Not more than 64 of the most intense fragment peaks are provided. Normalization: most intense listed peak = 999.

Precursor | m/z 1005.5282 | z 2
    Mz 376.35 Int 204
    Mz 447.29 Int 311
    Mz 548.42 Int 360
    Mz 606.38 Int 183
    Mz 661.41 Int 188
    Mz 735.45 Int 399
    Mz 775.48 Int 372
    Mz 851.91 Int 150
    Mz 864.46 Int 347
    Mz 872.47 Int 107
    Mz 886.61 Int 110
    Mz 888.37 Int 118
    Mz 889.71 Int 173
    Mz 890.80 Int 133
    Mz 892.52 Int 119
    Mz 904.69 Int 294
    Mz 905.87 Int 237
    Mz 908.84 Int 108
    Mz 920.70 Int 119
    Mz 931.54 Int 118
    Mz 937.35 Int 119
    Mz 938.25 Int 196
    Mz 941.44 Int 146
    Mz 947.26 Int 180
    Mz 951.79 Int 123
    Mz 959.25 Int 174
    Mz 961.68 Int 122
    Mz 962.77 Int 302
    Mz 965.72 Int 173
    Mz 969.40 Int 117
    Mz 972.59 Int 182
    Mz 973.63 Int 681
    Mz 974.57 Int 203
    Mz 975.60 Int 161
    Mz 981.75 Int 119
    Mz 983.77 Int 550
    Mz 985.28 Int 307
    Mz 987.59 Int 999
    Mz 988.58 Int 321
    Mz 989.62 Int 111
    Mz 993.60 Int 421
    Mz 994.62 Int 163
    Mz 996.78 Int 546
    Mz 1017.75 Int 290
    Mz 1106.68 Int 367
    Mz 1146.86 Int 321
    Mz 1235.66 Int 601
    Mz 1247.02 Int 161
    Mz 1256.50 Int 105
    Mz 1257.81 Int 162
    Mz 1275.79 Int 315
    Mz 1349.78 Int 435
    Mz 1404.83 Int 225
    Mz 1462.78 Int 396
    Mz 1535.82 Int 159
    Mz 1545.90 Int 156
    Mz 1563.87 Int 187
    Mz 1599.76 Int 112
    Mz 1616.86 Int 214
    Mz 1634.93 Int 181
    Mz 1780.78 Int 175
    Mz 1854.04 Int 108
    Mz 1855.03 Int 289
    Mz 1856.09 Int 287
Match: (tmt)-GSTMEEELENITAK(tmt) (confidence 99%)
Modified residues: a TMT 6/10/11-plex tag on the N-terminus and a TMT 6/10/11-plex tag on K14 | Elemental formula: C79[13C]8H146N18[15N]2O31S | Monoisotopic mass: 2009.0393 Da | Precursor error: +1.3 ppm | Matched intensity: 50% | Bond coverage: 11 of 13 | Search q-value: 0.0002 | Protein match: Cytosolic phospholipase A2 (Pla2g4a, P47713) | Position in protein: 414-427
What each peak is:
- y1, 376.35
- a3 or y2, 447.29
- y3, 548.42
- b4, 606.38
- y4, 661.41
- b5, 735.45
- y5, 775.48
- b6, 864.46
- y6-H2O, 886.61
- y6, 904.69
- b7, 993.60
- b7 iso1, 994.62
- parent-H2O(2+), 996.78
- y7, 1017.75
- b8, 1106.68
- y8, 1146.86
- b9, 1235.66
- y9-H2O, 1257.81
- y9, 1275.79
- b10, 1349.78
- y10, 1404.83
- b11, 1462.78
- y11, 1535.82
- b12-H2O, 1545.90
- b12, 1563.87
- b13-H2O, 1616.86
- b13, 1634.93

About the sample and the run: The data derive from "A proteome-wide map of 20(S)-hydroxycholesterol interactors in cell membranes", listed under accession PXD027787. The material is from Mus musculus. Recorded for this sample: strain: NIH3T3; material: cell lysate; extract: biotinylated 20(S)-hydroxycholesterol probe pulldown; method: TMT10plex labelling, real-time search. Proteins were digested with trypsin. These are CID spectra. Fragments were measured at unit resolution, so match them within 0.5 m/z.